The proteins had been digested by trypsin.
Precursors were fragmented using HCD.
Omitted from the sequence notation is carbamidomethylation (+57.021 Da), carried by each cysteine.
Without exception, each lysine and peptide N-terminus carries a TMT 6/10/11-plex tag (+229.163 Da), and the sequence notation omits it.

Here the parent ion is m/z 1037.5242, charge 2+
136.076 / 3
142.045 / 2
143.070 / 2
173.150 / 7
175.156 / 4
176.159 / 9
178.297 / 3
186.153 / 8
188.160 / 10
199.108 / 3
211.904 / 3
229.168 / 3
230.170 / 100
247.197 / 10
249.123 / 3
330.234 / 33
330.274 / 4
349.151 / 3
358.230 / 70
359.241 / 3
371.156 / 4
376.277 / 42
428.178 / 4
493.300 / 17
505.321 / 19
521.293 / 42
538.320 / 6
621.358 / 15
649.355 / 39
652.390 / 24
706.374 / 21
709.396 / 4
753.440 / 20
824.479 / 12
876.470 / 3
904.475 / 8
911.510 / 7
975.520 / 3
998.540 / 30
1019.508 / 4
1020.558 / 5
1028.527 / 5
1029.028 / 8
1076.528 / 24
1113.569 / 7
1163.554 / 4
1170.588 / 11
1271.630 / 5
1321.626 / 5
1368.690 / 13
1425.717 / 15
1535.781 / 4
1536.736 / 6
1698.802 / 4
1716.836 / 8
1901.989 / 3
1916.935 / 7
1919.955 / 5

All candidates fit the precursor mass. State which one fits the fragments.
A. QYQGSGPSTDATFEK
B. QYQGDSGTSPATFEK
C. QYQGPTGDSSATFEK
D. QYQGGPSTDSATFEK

C, which is QYQGPTGDSSATFEK.

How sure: very strong
Fragment matches: 136.076 Imm-Y; 199.108 internal PT; 230.170 tag ion; 249.123 internal TF; 330.234 a1; 349.151 internal YQG; 358.230 b1; 371.156 internal PTGD; 376.277 y1; 493.300 a2; 505.321 y2; 521.293 b2; 621.358 a3; 649.355 b3; 652.390 y3; 706.374 b4; 753.440 y4; 824.479 y5; 904.475 b6; 911.510 y6; 998.540 y7; 1028.527 precursor-H2O 2+; 1029.028 precursor-NH3 2+; 1076.528 b8; 1113.569 y8; 1163.554 b9; 1170.588 y9; 1271.630 y10; 1321.626 b11; 1368.690 y11; 1425.717 y12; 1536.736 y13-NH3; 1698.802 b14; 1716.836 y14